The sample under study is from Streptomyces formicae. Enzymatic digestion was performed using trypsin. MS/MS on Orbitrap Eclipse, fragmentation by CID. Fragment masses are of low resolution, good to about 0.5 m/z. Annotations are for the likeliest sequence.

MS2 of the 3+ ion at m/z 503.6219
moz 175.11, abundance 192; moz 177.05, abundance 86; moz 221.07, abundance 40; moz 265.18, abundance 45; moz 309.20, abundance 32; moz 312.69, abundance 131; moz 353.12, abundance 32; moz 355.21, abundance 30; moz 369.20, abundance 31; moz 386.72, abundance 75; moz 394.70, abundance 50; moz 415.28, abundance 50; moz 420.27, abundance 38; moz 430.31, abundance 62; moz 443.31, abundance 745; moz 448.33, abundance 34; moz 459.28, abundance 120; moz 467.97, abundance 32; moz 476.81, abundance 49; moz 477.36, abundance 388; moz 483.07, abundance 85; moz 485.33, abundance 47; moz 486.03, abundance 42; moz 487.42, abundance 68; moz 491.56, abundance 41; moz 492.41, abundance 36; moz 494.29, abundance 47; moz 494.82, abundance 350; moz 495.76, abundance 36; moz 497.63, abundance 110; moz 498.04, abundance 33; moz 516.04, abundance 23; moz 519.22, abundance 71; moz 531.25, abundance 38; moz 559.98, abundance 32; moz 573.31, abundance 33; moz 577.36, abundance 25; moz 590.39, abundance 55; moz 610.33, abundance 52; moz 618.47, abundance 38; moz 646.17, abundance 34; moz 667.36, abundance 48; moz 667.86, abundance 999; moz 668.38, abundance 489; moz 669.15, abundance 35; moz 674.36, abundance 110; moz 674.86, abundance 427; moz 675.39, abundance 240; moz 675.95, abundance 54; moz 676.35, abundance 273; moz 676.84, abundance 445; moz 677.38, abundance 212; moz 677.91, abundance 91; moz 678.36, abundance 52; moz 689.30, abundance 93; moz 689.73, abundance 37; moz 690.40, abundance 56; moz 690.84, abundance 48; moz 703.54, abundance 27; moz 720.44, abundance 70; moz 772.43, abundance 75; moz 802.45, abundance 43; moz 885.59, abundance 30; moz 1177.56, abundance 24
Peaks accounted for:
mz,ion
175.11,y1 +R
448.33,y4 +TGD
519.22,y5 +A
675.39,y7 +GV
772.43,y8 +P
386.72,y8 2+
885.59,y9 +L
443.31,y9 2+
312.69,b2 2+ +(tmtpro)-YR
369.20,b3 2+ +L
531.25,b7 2+
610.33,b9 2+ +TG
667.86,b10 2+ +D
720.44,b3-NH3
497.63,parent-H2O 3+
Call: (tmtpro)-YRLPGVATGDR
Confidence: near certain, 99%
Calculated mass: 1507.8432 Da
Matched intensity: 38%
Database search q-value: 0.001
Protein's organism: Streptomyces formicae
Order not shown by the fragments: Y1-R2, G5-V6, T8-G9